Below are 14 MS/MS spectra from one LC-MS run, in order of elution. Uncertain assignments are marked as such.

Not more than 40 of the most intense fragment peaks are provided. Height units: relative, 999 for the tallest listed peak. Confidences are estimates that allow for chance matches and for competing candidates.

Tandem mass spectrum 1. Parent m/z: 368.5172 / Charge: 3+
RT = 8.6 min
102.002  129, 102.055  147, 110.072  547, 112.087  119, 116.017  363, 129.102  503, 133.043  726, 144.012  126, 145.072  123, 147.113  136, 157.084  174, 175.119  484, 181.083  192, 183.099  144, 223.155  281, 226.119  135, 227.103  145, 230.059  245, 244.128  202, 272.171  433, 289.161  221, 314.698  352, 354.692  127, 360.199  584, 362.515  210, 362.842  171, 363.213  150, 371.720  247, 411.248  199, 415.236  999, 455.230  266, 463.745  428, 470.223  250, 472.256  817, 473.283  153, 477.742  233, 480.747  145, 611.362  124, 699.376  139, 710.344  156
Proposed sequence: C[Carbamidomethyl]NSNSLRPR [very strong, 99%]
Modified residues: carbamidomethylation on C1
Calculated mass: 1102.5302 Da
Termini: one end was not made by the enzyme
Residues the ladder does not order: S5-R7
Ions assigned: imm. R-NH3 112.087, a1 133.043, y1 175.119, y2 272.171, y5(2+) 314.698, parent-H2O(3+) 362.515, parent-NH3(3+) 362.842, y6(2+) 371.720, y3-NH3 411.248, y7(2+) 415.236, y8-NH3(2+) 463.745, y8(2+) 472.256, y5-NH3 611.362

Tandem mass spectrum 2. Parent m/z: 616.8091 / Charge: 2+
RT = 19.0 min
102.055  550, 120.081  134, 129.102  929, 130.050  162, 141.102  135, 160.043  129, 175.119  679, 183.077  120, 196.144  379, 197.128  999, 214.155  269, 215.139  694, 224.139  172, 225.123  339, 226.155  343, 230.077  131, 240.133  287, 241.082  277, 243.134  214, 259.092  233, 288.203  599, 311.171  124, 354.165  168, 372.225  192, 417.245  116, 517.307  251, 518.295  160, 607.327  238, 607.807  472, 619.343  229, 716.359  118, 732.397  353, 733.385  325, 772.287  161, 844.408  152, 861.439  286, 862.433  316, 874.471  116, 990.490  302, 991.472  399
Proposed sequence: QLEENTTQ[Deamidated]LR [very strong, 99%]
Modified residues: deamidation on Q8
Calculated mass: 1231.6044 Da
Residues the ladder does not order: Q1-L2
Ions assigned: imm. E 102.055, y1 175.119, a2 214.155, b2-H2O 224.139, b2-NH3 225.123, y2 288.203, b3-NH3 354.165, y3 417.245, y4 518.295, parent-H2O(2+) 607.807, y5 619.343, y6-NH3 716.359, y6 733.385, y7-H2O 844.408, y7 862.433, y8 991.472

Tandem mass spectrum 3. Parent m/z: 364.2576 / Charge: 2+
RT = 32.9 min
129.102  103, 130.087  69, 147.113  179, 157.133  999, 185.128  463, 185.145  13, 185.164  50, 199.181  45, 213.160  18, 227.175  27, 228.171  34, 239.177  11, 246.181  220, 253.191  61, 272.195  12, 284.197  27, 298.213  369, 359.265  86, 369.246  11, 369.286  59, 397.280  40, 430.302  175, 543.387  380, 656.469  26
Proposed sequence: ALLALVK [very strong, 99%]
Modified residues: none
Calculated mass: 726.5004 Da
Termini: one end was not made by the enzyme
Residues the ladder does not order: none
Ions assigned: y1-H2O 129.102, y1-NH3 130.087, y1 147.113, a2 157.133, b2 185.128, int LV-CO 185.164, int LL-CO 199.181, int LV 213.160, int LL 227.175, y2-H2O 228.171, y2 246.181, y5(2+) 272.195, int ALV 284.197, b3 298.213, y3 359.265, b4 369.246, int LALV 397.280, y4 430.302, y5 543.387, y6 656.469

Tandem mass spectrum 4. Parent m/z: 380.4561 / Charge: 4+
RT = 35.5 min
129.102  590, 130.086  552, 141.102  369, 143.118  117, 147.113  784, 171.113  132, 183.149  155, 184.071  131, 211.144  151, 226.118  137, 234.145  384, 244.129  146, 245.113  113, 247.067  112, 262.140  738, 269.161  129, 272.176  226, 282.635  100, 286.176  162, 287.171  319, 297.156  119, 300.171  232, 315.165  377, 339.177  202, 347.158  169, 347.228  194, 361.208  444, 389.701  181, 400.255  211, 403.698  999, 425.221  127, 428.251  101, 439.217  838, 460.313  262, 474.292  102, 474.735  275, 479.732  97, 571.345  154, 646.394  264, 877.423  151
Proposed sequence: IGSGLVQEAAPLVDK with a sodium ion in place of a proton (+21.982 Da); the site is not settled [strong, 90%]
Ions assigned: y1-H2O 129.102, y1-NH3 130.086, a2 143.118, y1 147.113, b2 171.113, y2-H2O 244.129, y2-NH3 245.113, y2 262.140, y5(2+) 286.176, a4 287.171, b4-H2O 297.156, b4 315.165, y3 361.208, a5 400.255, b5 428.251, y4 474.292, y5 571.345

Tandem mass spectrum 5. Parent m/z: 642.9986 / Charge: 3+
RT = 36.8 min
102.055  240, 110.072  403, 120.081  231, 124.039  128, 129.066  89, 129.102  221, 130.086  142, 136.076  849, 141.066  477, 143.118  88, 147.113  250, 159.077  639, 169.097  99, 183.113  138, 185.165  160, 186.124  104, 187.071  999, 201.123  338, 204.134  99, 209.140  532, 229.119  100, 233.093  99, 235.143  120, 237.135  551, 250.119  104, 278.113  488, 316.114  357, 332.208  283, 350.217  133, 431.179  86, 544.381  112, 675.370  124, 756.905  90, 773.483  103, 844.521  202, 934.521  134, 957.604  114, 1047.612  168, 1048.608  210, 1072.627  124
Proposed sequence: GEEVYNYDIATQLVK[Carbamidomethyl]K [moderate, 70%]
Ions assigned: imm. E 102.055, y1-H2O 129.102, y1-NH3 130.086, imm. Y 136.076, y1 147.113, a2 159.077, b2 187.071, int EV-CO 201.123, int EV 229.119, int YN-CO 250.119, int YN 278.113, b3 316.114, y4 544.381, y11(2+) 675.370, y12(2+) 756.905, y6 773.483, y7 844.521, y8 957.604, y9 1072.627

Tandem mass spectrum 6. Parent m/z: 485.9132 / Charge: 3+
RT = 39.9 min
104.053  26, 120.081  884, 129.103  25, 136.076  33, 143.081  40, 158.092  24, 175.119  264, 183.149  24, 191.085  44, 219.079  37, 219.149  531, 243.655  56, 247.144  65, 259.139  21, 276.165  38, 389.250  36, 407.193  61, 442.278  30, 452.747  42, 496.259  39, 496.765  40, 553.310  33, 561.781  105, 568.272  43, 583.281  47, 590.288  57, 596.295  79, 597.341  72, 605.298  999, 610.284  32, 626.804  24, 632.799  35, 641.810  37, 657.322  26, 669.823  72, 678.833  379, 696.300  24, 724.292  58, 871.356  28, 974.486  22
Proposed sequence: VFSMSPGLEPLTR with a sodium ion in place of a proton (+21.982 Da); the site is not settled [strong, 90%]
Ions assigned: imm. M 104.053, imm. F 120.081, y1-NH3 158.092, y1 175.119, int SM-CO 191.085, int SM 219.079, a2 219.149, y4(2+) 243.655, b2 247.144, y2-NH3 259.139, y2 276.165, y3 389.250, y8(2+) 452.747, y9(2+) 496.259, y9(2+) iso1 496.765, y10(2+) 561.781, y11-H2O(2+) 596.295, y11(2+) 605.298, y12-H2O(2+) 669.823, y12(2+) 678.833, y9-NH3 974.486

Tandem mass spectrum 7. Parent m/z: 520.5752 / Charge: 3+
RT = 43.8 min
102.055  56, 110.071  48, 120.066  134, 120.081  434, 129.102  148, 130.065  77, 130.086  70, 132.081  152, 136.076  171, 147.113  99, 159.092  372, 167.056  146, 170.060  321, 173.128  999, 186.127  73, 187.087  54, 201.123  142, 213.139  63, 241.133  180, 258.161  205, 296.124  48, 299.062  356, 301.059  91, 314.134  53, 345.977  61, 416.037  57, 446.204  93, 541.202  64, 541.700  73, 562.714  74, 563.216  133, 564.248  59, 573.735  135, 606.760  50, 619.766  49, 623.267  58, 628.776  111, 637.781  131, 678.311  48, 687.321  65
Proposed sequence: WVFGETDELIGQK with a potassium ion in place of a proton (+37.956 Da) (unlocalised) [weak, 40%]
Ions assigned: imm. E 102.055, imm. F 120.081, y1-H2O 129.102, y1-NH3 130.086, y1 147.113, imm. W 159.092, a2 258.161, y10(2+) 564.248, y11-H2O(2+) 628.776, y11(2+) 637.781, y12-H2O(2+) 678.311, y12(2+) 687.321

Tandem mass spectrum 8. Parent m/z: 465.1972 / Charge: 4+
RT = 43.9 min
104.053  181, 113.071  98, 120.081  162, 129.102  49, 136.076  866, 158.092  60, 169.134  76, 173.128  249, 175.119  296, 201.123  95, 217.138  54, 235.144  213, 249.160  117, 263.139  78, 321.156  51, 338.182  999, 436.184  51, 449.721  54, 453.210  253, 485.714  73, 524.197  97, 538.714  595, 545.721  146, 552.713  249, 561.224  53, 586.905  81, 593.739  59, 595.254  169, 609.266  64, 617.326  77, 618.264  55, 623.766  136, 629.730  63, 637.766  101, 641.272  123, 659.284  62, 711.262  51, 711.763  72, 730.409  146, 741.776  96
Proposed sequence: VYLMEC[Carbamidomethyl]VNGIGMDYR plus a potassium ion in place of a proton (+37.956 Da), site not determined [weak, 40%]
Ions assigned: imm. M 104.053, imm. Y 136.076, y1-NH3 158.092, y1 175.119, a2 235.144, b2 263.139, y2-NH3 321.156, y2 338.182, y3-NH3 436.184, y3 453.210, y5 641.272, y12(2+) 741.776

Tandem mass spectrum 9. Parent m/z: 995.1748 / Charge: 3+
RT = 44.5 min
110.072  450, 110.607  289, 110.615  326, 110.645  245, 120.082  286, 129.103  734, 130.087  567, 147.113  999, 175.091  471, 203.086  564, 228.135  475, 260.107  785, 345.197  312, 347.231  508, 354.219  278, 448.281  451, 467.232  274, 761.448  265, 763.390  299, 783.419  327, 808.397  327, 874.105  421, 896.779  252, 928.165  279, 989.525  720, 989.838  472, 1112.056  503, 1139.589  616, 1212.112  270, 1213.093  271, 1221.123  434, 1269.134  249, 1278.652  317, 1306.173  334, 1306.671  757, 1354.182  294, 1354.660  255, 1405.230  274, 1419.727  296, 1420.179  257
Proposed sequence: MAGLGLYGHYVRPHVGTYLDEAITSIK, carrying a sodium ion in place of a proton (+21.982 Da) at an undetermined site [weak, 40%]
Ions assigned: imm. H 110.072, y1-H2O 129.103, y1-NH3 130.087, y1 147.113, a2 175.091, b2 203.086, int GLG 228.135, b3 260.107, y3 347.231, y4 448.281, y7 761.448, b8 763.390, b20(2+) 1112.056, y20(2+) 1139.589, y21-H2O(2+) 1212.112, y21(2+) 1221.123, y22-NH3(2+) 1269.134, y23(2+) 1306.173, y23(2+) iso1 1306.671

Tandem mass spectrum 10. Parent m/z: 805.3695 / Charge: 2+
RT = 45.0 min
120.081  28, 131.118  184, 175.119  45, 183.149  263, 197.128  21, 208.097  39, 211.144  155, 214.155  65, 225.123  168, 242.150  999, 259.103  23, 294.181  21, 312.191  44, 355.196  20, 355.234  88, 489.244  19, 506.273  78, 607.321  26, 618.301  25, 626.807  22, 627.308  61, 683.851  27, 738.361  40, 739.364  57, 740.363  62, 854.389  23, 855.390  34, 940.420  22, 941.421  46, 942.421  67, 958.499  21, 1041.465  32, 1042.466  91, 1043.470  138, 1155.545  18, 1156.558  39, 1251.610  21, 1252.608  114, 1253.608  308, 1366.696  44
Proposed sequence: GSNMDFSAWIQEPK [weak, 50%]
Ions assigned: imm. F 120.081, b3 259.103, y3-H2O 355.196, y8 958.499

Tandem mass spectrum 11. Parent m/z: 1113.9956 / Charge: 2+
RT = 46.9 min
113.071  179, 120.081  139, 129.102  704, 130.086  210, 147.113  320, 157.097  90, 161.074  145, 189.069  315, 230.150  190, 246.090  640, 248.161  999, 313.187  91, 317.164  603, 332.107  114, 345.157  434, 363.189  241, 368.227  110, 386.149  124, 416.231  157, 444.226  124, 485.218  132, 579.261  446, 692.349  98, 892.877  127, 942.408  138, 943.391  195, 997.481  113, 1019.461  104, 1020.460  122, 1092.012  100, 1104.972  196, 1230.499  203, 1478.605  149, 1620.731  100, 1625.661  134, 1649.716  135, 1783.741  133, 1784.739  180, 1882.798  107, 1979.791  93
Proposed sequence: GMGVVSAFGDTADFSAISEDTK plus a sodium ion in place of a proton (+21.982 Da), site not determined [strong, 90%]
Ions assigned: imm. F 120.081, y1-H2O 129.102, y1-NH3 130.086, y1 147.113, int GV 157.097, a2 161.074, b2 189.069, y2-H2O 230.150, b3 246.090, y2 248.161, a4 317.164, int SED 332.107, b4 345.157, y3 363.189, a5 416.231, b5 444.226, y5 579.261, y6 692.349, b10 943.391, y9 997.481, parent-H2O(2+) 1104.972, b13 1230.499, y14 1478.605, y17 1783.741, y17 iso1 1784.739, y18 1882.798

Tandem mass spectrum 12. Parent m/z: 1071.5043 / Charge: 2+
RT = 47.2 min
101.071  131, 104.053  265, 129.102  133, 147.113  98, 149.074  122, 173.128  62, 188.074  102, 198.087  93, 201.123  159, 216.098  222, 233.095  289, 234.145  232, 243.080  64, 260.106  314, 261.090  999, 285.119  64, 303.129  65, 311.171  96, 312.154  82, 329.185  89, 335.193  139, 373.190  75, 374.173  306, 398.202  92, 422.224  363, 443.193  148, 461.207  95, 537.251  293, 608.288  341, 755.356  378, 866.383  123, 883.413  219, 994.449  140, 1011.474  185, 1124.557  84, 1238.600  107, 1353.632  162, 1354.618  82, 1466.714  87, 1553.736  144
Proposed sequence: MQ[Deamidated]LSQSLDNLQQFADSTSK [strong, 90%]
Modified residues: deamidation on Q2
Calculated mass: 2140.9947 Da
Residues the ladder does not order: M1-Q2
Ions assigned: imm. Q 101.071, imm. M 104.053, y1-H2O 129.102, y1 147.113, int LS-CO 173.128, int SQ-H2O 198.087, int LS 201.123, int SQ 216.098, a2 233.095, y2 234.145, b2-H2O 243.080, b2 261.090, int SQS-H2O 285.119, int SQS 303.129, y3 335.193, b3 374.173, y4 422.224, b4-H2O 443.193, b4 461.207, y5 537.251, y6 608.288, y7 755.356, y8-NH3 866.383, y8 883.413, y9-NH3 994.449, y9 1011.474, y10 1124.557, y11 1238.600, y12 1353.632, y13 1466.714, y14 1553.736

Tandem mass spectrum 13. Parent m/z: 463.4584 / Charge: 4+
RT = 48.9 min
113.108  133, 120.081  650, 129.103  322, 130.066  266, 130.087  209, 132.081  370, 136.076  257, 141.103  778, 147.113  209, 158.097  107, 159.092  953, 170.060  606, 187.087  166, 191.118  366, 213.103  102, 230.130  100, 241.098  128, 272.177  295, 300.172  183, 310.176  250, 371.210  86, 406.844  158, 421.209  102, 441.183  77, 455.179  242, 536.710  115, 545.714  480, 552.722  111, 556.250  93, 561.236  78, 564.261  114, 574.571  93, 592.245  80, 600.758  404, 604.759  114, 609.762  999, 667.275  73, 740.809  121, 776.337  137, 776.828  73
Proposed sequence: IWAFDPNSGLC[Carbamidomethyl]LEYK plus a calcium ion in place of two protons (+37.947 Da), site not determined [strong, 90%]
Ions assigned: imm. F 120.081, y1-H2O 129.103, y1-NH3 130.087, imm. Y 136.076, y1 147.113, imm. W 159.092, a2 272.177, b2 300.172, y2 310.176, b3 371.210, y9-NH3(2+) 552.722, y9(2+) 561.236, y10-H2O(2+) 600.758, y10(2+) 609.762, y11(2+) 667.275, y12(2+) 740.809, y13(2+) 776.337

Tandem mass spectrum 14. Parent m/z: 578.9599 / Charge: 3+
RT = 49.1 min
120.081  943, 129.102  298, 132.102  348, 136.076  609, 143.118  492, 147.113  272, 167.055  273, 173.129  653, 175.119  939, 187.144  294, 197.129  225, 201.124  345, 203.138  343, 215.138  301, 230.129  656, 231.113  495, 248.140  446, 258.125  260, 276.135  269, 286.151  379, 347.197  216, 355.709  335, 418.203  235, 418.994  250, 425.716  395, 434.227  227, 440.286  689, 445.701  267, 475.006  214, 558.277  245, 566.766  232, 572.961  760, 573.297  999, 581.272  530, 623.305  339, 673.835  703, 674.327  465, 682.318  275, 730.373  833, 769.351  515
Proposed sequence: QFLTLLEVSTYNER with a sodium ion in place of a proton (+21.982 Da) (unlocalised) [strong, 90%]
Ions assigned: imm. F 120.081, imm. Y 136.076, y1 175.119, int LT-CO 187.144, int LT-H2O 197.129, int LT 215.138, a2 248.140, b2-H2O 258.125, b2 276.135, y2-H2O 286.151, y3 418.203, y9(2+) 566.766, parent-H2O(3+) 572.961, parent-NH3(3+) 573.297, y4 581.272, y10(2+) 623.305, y11(2+) 673.835, y5 682.318, y12(2+) 730.373, y6 769.351

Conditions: Sample origin: Salmo salar. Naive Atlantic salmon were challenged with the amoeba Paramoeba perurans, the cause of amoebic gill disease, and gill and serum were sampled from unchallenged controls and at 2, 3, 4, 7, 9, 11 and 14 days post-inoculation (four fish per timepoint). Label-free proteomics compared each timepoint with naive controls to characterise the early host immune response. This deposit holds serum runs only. Sample details: material: blood serum. Digest: trypsin. Instrument and fragmentation method: Q Exactive, HCD.